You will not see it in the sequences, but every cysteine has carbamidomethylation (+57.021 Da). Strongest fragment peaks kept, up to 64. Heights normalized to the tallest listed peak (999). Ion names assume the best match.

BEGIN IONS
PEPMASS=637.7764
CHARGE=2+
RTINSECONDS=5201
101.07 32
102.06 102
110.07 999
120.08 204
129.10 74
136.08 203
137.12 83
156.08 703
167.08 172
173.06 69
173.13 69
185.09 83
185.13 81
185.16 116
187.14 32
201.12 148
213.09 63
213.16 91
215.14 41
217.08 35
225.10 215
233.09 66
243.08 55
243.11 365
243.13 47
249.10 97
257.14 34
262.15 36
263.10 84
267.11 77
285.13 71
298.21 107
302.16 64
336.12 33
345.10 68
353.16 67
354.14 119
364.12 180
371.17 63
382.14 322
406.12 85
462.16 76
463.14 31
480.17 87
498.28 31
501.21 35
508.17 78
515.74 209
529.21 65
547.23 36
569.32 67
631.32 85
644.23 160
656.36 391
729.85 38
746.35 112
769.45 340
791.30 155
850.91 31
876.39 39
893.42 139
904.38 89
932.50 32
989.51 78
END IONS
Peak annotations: 156.08 = y1 +H, 243.11 = y2 +S, 371.17 = y3 +Q, 631.32 = y5 +FI, 746.35 = y6 +D, 893.42 = y7 +F, 515.74 = y8^2 +H, 382.14 = b3 +DEH, 529.21 = b4 +F, 644.23 = b5 +D, 791.30 = b6 +F, 904.38 = b7 +I, 225.10 = y2-H2O, 353.16 = y3-H2O, 876.39 = y7-NH3, 364.12 = b3-H2O, 217.08 = a2, 354.14 = a3, 501.21 = a4, 249.10 = internal EH-H2O, 257.14 = internal HF-CO, 263.10 = internal FD, 267.11 = internal EH, 285.13 = internal HF, 547.23 = internal HFDF, 101.07 = imm Q, 102.06 = imm E, 110.07 = imm H, 120.08 = imm F
Peptide matches:
- DEHFDFIQSH [99%]
PTMs: none | Formula: C57H75N15O19 | Mass error: +1.5 ppm | Share of listed intensity explained: 61% | Protein's organism: Homo sapiens | Observed mass: 1273.538 Da | Order not fixed by the main ion series: D1-E2

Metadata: The sample was taken from Homo sapiens. Experimental condition: material: formalin-fixed paraffin-embedded tumor tissue; clinical group: diffuse large B-cell lymphoma; mixed: patient tumor and super-SILAC cell line standard; extract: tryptic peptides, strong anion exchange fractionation. Method used for fragmentation: HCD.